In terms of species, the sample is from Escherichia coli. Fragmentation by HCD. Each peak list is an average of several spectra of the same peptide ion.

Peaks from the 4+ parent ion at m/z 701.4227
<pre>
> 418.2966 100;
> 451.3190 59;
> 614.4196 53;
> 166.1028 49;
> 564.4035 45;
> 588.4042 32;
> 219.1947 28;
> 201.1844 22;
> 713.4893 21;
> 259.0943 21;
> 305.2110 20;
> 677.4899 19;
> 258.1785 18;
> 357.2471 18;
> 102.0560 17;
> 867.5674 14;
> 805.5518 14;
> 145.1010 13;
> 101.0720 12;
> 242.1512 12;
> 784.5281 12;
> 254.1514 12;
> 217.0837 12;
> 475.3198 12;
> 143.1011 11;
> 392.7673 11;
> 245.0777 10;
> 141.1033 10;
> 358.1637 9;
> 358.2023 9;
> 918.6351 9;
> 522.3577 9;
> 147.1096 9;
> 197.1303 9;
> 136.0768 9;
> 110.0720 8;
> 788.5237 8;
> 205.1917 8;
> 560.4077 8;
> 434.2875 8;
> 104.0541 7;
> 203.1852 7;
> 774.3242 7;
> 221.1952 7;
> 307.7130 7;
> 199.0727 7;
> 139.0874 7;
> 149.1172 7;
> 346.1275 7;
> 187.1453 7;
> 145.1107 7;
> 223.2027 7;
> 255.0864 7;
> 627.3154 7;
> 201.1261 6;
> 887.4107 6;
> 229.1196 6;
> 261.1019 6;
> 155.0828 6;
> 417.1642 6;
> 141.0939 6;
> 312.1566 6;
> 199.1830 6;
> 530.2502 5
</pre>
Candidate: [iTRAQ8plex]-LPVVATLN[Deamidated]ELSEEALIQILK[iTRAQ8plex]
Probability correct: 90%
Elemental formula: C114[13C]14H220N28[15N]2O38
Calculated mass: 2801.6615 Da
Matched intensity: 46%
Taxon: Escherichia coli
Peaks accounted for:
451.3190  y_1
564.4035  y_2
677.4899  y_3
805.5518  y_4
918.6351  y_5
418.2966  b_1
614.4196  b_3
713.4893  b_4
784.5281  b_5
434.2875  y_1-NH3
788.5237  y_4-NH3
867.5674  b_6-H2O
346.1275  internal SEE
358.1637  internal LN[Deamidated]E
417.1642  internal SEEA
101.0720  immonium Q
102.0560  immonium E
305.2110  tag ion